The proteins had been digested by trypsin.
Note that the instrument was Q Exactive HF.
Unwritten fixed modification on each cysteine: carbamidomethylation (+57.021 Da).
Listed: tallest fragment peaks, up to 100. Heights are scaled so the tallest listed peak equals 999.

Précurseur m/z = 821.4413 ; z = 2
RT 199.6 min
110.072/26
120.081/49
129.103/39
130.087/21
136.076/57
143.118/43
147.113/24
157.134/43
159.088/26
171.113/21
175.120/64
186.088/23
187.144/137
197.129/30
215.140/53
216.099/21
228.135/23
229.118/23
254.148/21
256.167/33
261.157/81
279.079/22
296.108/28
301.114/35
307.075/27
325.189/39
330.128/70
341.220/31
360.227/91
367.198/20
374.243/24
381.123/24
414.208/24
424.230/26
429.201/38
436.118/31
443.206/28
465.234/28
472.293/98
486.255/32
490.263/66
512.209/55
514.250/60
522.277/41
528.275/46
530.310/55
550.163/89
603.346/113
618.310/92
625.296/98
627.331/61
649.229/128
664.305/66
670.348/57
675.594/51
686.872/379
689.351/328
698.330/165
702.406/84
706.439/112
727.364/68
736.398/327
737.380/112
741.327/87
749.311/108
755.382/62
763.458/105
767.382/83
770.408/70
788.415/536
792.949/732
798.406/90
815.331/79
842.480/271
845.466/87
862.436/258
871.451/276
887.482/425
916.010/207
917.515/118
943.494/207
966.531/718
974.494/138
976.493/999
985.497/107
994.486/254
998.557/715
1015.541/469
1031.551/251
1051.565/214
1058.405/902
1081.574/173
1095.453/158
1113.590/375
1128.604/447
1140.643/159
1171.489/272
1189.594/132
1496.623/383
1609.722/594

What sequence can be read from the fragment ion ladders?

With m/z 821.4413 and charge 2+, the precursor has a neutral mass of 1640.868 Da.

y ladder as read from the C-terminus, with water plus a proton (19.018) as the base:
y1 147.113: +128.095 = K
y2 261.157: +114.044 = N
y3 360.227: +99.070 = V
y5 618.310: +258.083 = a gap consistent with E + E
y6 689.351: +71.041 = A
y7 788.415: +99.064 = V
y8 887.482: +99.067 = V
y9 1015.541: +128.059 = Q
From the last y ion to the whole peptide (MH+): 626.33 = a gap, left open

Take a proton (1.007) as the start and read the b series from the N-terminus:
b? 256.167: +255.160 = maybe R + V; order not shown
b? 514.250: +258.083 = a gap consistent with E + E
b? 627.331: +113.081 = L/I
b? 755.382: +128.051 = Q

From these steps alone: {255.160}{258.083}LQVVA{258.083}VNK. L stands for leucine or isoleucine, which have the same mass.

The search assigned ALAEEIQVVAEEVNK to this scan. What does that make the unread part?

ALA accounts for the 255.160 gap (calc. 255.158).
EE accounts for the 258.083 gap (calc. 258.085).
EE accounts for the 258.083 gap (calc. 258.085).
Total: 1640.862 Da calculated, 1640.868 Da from the precursor.

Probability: 0.99
Fragment matches: y7 788.415, y9 1015.541, y10 1128.604, y8 887.482, y6 689.351, b7-H2O 737.380, y5 618.310, y3 360.227, y2 261.157, y7-H2O 770.408, b7 755.382, b6 627.331, b5 514.250, a2 157.134, y1-H2O 129.103, b3 256.167, a5 486.255, y1 147.113, y1-NH3 130.087, b4-H2O 367.198